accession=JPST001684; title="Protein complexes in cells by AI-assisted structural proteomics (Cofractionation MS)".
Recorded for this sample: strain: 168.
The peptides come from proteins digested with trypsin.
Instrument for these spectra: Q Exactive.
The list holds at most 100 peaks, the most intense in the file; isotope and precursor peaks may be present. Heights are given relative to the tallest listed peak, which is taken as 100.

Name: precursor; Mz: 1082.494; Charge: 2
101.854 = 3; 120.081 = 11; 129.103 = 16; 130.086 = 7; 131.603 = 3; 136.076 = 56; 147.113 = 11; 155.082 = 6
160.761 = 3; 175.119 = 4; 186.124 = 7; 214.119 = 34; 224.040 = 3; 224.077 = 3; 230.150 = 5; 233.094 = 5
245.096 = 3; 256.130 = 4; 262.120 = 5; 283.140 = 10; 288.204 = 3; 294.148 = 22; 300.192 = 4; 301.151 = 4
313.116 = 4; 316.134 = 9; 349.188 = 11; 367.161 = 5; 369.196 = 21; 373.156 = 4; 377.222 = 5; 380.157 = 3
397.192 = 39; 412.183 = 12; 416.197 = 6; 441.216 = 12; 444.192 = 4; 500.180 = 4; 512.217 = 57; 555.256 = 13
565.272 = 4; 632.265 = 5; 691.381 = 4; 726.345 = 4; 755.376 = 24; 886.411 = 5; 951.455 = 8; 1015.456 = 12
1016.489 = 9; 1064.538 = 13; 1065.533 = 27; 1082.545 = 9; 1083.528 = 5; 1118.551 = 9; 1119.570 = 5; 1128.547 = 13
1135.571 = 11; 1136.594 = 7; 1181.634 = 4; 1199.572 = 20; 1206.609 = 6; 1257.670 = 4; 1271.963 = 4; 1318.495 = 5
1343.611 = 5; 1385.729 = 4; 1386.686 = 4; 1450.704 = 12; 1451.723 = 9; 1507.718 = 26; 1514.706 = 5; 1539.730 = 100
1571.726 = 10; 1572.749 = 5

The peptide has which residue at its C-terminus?
Lysine, symbol K.

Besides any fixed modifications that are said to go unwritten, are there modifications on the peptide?
Yep: oxidation on M9 and oxidation on M19.

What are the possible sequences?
{"GGVYSEGPM(ox)AALEMSLNFM(ox)K": 0.95, "GGVSYEGPM(ox)AALEMSLNFM(ox)K": 0.05}
Two adjacent residues could be the other way round.

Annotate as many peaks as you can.
- F immonium, 120.081
- y1-H2O, 129.103
- y1-NH3, 130.086
- Y immonium, 136.076
- y1, 147.113
- a3, 186.124
- b3, 214.119
- y2-CH4SO, 230.150
- y2, 294.148
- internal PM(ox)A, 316.134
- internal GPM(ox)A, 373.156
- y3, 441.216
- y4, 555.256
- b7-H2O, 632.265
- y6-CH4SO, 691.381
- y6, 755.376
- y7, 886.411
- y8-CH4SO, 951.455
- y8, 1015.456
- y9-CH4SO, 1064.538
- y9, 1128.547
- y10, 1199.572
- y13-CH4SO, 1450.704
- y14-CH4SO, 1507.718
- y13, 1514.706
- y14, 1571.726

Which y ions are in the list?
y1, y2, y3, y4, y6, y7, y8, y9, y10, y13 and y14.

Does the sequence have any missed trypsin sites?
The peptide contains none.

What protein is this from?
FMN-dependent NADH:quinone oxidoreductase 1 (azoR1, O35022), residues 145 to 164.